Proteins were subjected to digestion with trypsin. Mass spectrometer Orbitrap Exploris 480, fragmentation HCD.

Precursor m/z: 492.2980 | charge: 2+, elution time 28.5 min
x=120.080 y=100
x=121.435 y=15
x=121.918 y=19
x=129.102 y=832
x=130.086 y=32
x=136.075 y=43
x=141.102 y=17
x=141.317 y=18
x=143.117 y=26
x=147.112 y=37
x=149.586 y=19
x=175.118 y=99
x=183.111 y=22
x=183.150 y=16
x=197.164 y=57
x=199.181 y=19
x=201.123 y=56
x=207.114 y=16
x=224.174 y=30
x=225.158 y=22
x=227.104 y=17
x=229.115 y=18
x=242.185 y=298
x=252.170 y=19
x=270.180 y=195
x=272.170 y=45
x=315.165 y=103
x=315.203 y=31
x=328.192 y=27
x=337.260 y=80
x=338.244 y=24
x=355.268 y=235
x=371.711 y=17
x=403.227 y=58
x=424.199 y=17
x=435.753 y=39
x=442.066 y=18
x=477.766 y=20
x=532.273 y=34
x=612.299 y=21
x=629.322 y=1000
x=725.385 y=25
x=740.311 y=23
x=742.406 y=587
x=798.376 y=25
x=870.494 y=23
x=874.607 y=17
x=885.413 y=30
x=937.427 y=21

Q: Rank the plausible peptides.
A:
#1 LKLPEVER | near certain

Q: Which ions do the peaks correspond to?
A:
* 629.32 = y5
* 742.41 = y6
* 242.19 = b2
* 355.27 = b3
* 315.17 = y5^2+
* 175.12 = y1
* 337.26 = b3-H2O
* 403.23 = y3
* 201.12 = internal EV-CO
* 435.75 = y7^2+
* 532.27 = y4
* 224.17 = b2-H2O
* 725.39 = y6-NH3
* 338.24 = b3-NH3
* 870.49 = y7
* 225.16 = b2-NH3
* 612.30 = y5-NH3
* 229.12 = internal EV
* 227.10 = internal PE
* 371.71 = y6^2+

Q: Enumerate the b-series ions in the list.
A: b2 and b3.